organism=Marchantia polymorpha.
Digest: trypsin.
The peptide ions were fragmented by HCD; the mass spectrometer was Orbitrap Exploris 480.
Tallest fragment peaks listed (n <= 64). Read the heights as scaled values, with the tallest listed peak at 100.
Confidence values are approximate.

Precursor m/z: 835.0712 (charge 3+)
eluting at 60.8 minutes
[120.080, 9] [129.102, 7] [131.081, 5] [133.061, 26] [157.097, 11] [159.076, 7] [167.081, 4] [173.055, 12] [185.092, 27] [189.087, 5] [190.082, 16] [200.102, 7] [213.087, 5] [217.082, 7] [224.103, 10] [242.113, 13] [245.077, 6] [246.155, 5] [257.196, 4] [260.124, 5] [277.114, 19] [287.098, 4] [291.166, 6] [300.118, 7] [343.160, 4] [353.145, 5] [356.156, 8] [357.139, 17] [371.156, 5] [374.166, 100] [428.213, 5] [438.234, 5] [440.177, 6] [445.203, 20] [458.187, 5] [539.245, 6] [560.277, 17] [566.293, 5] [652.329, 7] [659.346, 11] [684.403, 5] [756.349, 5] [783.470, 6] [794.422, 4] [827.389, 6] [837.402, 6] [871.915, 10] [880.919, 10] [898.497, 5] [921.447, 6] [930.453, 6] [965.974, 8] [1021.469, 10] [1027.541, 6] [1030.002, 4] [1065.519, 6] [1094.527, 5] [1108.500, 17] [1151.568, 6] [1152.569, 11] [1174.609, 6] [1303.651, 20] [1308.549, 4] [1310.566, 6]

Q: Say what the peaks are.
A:
* 133.061 = y1 +N
* 190.082 = y2 +G
* 277.114 = y3 +S
* 374.166 = y4 +P
* 445.203 = y5 +A
* 257.196 = b2 +KK
* 129.102 = b2++
* 684.403 = b7
* 783.470 = b8 +V
* 898.497 = b9 +D
* 1027.541 = b10 +E
* 1174.609 = b11 +F
* 1303.651 = b12 +E
* 652.329 = b12++
* 837.402 = b16++
* 880.919 = b17++ +S
* 930.453 = b18++ +V
* 965.974 = b19++ +A
* 1030.002 = b20++ +Q
* 1065.519 = b21++ +A
* 173.055 = y2-NH3
* 356.156 = y4-H2O
* 357.139 = y4-NH3
* 871.915 = b17-H2O++
* 921.447 = b18-H2O++
* 131.081 = int. SA-CO
* 157.097 = int. PS-CO
* 159.076 = int. SA
* 167.081 = int. PS-H2O
* 185.092 = int. PS
* 189.087 = int. TS
* 200.102 = int. AQ
* 213.087 = int. PD
* 217.082 = int. DE-CO
* 224.103 = int. PSG-H2O
* 242.113 = int. PSG
* 245.077 = int. DE
* 260.124 = int. TSA
* 300.118 = int. PDS
* 371.156 = int. PDSA
* 428.213 = int. PTSAA
* 458.187 = int. PDSAS
* 120.080 = F immonium

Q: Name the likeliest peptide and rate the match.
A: KKPTSAAVDEFEPDSASVAQAPSGN (confident)

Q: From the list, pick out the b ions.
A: b2, b7, b8, b9, b10, b11, b12, b16, b17, b18, b19, b20 and b21.

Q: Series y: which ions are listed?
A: y1, y2, y3, y4 and y5.